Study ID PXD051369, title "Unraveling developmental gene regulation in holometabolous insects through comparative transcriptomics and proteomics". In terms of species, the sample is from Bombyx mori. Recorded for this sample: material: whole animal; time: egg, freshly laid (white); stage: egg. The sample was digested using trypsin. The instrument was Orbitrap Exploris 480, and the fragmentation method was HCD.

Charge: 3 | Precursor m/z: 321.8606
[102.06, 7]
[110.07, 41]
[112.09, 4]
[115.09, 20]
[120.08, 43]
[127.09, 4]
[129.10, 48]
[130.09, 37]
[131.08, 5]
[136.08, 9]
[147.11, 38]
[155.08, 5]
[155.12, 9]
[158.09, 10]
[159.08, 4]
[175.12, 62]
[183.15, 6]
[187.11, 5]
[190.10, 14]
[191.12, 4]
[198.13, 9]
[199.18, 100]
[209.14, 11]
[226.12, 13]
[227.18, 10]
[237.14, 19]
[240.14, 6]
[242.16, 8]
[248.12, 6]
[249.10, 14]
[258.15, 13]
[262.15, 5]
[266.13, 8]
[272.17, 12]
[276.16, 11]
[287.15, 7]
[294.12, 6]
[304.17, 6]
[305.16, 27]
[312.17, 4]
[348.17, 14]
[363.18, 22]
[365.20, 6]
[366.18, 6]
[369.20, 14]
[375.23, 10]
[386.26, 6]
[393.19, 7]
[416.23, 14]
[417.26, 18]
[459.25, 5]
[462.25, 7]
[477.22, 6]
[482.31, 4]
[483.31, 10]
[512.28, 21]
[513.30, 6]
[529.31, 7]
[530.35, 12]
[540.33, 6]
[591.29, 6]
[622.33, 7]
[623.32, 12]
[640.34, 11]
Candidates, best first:
#1 LIPQHVEK	near certain
Theoretical neutral mass: 962.5549 Da; Precursor error: +5.2 ppm; Matched intensity: 46%; Source protein: 2-hydroxyacyl-CoA lyase (692884, Q2F5Z5); Organism: Bombyx mori; Precursor neutral mass: 962.560 Da; Residues the ladder does not order: none
Fragment assignments:
* 147.11 = y1
* 276.16 = y2
* 375.23 = y3
* 512.28 = y4
* 640.34 = y5
* 369.20 = y6^2
* 227.18 = b2
* 129.10 = y1-H2O
* 130.09 = y1-NH3
* 258.15 = y2-H2O
* 622.33 = y5-H2O
* 623.32 = y5-NH3
* 199.18 = a2
* 363.18 = internal PQH
* 365.20 = internal QHV
* 462.25 = internal PQHV
* 591.29 = internal PQHVE
* 102.06 = E immonium
* 110.07 = H immonium